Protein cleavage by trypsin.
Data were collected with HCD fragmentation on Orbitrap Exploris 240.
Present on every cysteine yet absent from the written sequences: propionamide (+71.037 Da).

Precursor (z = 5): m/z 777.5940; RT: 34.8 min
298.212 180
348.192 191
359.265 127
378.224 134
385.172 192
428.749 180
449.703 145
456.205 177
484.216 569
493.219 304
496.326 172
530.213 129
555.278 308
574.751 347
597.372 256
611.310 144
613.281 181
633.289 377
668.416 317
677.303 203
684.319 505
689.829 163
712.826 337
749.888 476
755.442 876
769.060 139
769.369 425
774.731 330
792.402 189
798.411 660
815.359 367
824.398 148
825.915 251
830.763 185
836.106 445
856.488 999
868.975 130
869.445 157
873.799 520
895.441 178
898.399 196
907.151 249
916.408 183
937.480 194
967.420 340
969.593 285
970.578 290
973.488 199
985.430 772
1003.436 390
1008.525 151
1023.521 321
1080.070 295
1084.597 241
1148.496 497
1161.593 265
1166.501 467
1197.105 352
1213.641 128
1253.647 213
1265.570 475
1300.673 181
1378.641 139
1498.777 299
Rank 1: APSAEVEMTSYVLLAYLTAHHTPTSEDLTSATHIVK (confidence 0.95)
Formula: C172H271N43O57S
Precursor error: -0.3 ppm
Cleavages seen: 24 of 35
Precursor neutral mass: 3882.934 Da
Labelled peaks: {"298.212": "int. LLA", "348.192": "int. LAY", "359.265": "y3+", "378.224": "y7++", "385.172": "int. PSAE", "428.749": "y8++", "456.205": "b5+", "496.326": "y4+", "530.213": "int. PTSED", "555.278": "b6+", "597.372": "y5+", "613.281": "int. PSAEVE", "668.416": "y6+", "684.319": "b7+", "749.888": "y14++", "755.442": "y7+", "774.731": "y21+++", "798.411": "y22+++", "815.359": "b8+", "836.106": "y23+++", "856.488": "y8+", "873.799": "y24+++", "898.399": "b9-H2O+", "916.408": "b9+", "937.480": "y17++", "985.430": "b10-H2O+", "1003.436": "b10+", "1023.521": "y19++", "1080.070": "y20++", "1084.597": "y10+", "1148.496": "b11-H2O+", "1161.593": "y21++", "1166.501": "b11+", "1197.105": "y22++", "1213.641": "y11+", "1253.647": "y23++", "1265.570": "b12+", "1300.673": "y12+", "1378.641": "b13+", "1498.777": "y14+"}